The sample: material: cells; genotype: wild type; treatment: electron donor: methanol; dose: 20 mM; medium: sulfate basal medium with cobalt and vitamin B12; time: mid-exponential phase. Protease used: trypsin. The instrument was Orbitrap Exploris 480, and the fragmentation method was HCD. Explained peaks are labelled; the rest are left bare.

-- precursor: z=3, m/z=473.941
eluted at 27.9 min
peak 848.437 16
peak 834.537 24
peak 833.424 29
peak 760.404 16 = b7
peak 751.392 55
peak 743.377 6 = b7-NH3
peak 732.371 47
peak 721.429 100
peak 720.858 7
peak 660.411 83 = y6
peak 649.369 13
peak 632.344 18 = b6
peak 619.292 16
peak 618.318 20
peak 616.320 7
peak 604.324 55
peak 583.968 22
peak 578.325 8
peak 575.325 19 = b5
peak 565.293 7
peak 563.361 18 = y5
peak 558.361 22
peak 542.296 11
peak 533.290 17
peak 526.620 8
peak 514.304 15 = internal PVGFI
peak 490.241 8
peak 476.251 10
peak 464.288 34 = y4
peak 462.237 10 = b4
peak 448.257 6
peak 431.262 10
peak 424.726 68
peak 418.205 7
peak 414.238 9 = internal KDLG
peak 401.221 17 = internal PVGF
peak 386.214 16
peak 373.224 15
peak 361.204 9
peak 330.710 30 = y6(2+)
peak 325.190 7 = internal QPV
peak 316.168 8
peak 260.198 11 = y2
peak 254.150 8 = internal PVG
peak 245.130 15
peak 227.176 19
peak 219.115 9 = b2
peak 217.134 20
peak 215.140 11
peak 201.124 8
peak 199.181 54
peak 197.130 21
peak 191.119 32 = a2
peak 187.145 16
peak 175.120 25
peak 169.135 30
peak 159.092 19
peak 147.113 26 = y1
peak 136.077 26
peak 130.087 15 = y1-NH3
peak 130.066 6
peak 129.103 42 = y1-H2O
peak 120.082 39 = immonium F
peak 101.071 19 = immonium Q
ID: AFKDLGQPVGFIK - 0.99
Modifications: none; Theoretical neutral mass: 1418.7922 Da; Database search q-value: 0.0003; Protein match: DUF1134 domain-containing protein (C3Y92_00190, A0A4P6HHC2); Residues: 195-207; Observed mass: 1418.801 Da